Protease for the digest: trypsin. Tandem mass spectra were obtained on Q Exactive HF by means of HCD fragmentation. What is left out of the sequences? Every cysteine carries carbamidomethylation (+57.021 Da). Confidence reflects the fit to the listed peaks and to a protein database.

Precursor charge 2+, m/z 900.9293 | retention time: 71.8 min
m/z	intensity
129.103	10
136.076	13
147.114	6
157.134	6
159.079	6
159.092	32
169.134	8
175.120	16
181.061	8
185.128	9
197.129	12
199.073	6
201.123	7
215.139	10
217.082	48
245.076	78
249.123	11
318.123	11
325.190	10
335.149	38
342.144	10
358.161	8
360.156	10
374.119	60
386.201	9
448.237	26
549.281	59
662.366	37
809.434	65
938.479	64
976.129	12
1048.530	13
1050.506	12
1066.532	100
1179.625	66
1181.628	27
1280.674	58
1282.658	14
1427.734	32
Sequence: no peptide assigned
Precursor neutral mass: 1799.844 Da